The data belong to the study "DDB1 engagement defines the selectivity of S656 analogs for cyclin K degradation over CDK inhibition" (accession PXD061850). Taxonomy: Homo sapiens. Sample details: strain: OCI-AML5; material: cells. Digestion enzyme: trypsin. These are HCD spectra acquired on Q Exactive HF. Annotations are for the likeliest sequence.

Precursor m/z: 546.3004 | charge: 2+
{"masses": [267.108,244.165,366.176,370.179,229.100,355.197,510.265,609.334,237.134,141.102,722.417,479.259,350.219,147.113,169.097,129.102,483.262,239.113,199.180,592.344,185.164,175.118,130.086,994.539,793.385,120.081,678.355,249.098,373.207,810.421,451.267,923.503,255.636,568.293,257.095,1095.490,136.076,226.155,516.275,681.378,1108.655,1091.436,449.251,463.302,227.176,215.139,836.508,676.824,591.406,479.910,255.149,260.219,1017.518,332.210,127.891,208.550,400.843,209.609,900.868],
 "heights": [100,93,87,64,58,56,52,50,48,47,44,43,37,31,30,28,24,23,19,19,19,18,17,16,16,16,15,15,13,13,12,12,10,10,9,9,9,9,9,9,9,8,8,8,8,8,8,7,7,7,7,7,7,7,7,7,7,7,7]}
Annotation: 129.10 is y1-H2O, 130.09 is y1-NH3, 147.11 is y1, 226.16 is y2-H2O, 229.10 is a2, 244.17 is y2, 255.64 is y4 2+, 257.10 is b2, 350.22 is internal LVH, 355.20 is y3-H2O, 366.18 is internal VHE, 370.18 is b3, 373.21 is y3, 463.30 is internal LLVH, 479.26 is internal LVHE, 483.26 is b4, 510.27 is y4, 609.33 is y5, 722.42 is y6
Rank 1: C[Pyro-carbamidomethyl]LLLVHEPK
Reliability: 75%
Close rivals: another sequence or form, 25%